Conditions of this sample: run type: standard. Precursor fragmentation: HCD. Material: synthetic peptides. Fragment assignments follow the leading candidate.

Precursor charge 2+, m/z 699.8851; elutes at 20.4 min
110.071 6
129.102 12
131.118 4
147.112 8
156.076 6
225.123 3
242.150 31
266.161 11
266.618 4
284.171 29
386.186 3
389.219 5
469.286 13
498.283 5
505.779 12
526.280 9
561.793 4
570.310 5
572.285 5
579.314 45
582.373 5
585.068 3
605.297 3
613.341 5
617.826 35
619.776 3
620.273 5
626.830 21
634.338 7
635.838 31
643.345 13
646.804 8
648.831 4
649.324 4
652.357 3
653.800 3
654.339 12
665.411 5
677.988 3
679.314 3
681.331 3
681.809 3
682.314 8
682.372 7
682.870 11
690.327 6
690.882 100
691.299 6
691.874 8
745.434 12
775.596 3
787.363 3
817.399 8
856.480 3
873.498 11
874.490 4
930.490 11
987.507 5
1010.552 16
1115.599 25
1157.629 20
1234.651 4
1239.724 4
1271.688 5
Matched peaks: 110.071 H immonium, 129.102 y1-H2O, 147.112 y1, 225.123 b2-NH3, 242.150 b2, 266.161 y2-H2O, 284.171 y2, 389.219 b3, 469.286 y4, 498.283 a4, 505.779 y8^2, 526.280 b4, 579.314 y9^2, 582.373 y5, 617.826 b10-H2O^2, 626.830 b10^2, 643.345 y10^2, 654.339 b5, 690.882 parent-H2O^2, 745.434 y6, 817.399 b6, 856.480 y7-NH3, 873.498 y7, 930.490 b7, 987.507 b8, 1010.552 y8, 1115.599 b9, 1157.629 y9, 1234.651 b10-H2O
Candidates, best first:
#1 IQFHQYLGKHK, 99%
PTMs: none | Molecular formula: C66H99N19O15 | Explained intensity: 72% | Precursor neutral mass: 1397.756 Da | Order taken from the database: none